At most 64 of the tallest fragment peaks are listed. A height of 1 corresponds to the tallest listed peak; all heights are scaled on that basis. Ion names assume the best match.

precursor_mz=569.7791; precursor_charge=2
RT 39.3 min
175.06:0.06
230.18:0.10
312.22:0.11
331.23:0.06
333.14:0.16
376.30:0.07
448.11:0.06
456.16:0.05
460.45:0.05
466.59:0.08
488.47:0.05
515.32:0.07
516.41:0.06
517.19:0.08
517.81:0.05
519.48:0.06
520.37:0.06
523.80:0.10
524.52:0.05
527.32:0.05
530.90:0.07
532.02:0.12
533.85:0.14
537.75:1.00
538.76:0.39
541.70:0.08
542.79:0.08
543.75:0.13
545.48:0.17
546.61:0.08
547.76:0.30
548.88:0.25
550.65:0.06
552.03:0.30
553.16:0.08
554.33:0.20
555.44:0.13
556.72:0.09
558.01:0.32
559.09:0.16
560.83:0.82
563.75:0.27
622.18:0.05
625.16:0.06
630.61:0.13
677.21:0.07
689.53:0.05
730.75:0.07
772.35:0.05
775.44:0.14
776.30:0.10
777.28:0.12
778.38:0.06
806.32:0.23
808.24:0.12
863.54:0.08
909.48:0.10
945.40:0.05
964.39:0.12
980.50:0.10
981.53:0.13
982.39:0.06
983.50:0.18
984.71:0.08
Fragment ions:
175.06 y1+
333.14 y3+
622.18 y5+
808.24 y6+
331.23 b1+
517.19 b2+
677.21 b3+
806.32 b4+
863.54 b5+
964.39 b6+
560.83 prec-H2O++
Top hit: [TMT6plex]-TWC[Carbamidomethyl]EGTR
Probability correct: 95%
Runners-up: -
Elemental formula: C45[13C]4H76N13[15N]O15S
Calculated mass: 1137.5440 Da
Precursor error: -0.3 ppm
Share of listed intensity explained: 21%
Backbone bonds with an ion: 6 of 6
From protein: Hepatocyte growth factor activator serine protease (HGFAC, Q04756)
Protein positions: 235-241
Taxon: Homo sapiens
Measured neutral mass: 1137.544 Da
Stretches of unproven order: none

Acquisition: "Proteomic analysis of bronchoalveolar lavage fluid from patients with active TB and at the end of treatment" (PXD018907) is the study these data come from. The biological source of the sample is Homo sapiens. Sample conditions: material: bronchoalveolar lavage fluid supernatant; mixed groups: active TB pretreatment and end of treatment in one TMT set; extract: albumin and IgG depleted, C18 StageTip fractionated peptides; fraction: fraction 3. The peptides result from digestion with trypsin. Mass spectrometer Orbitrap Fusion Lumos, fragmentation CID. Fragments were measured at unit resolution, so match them within 0.5 m/z.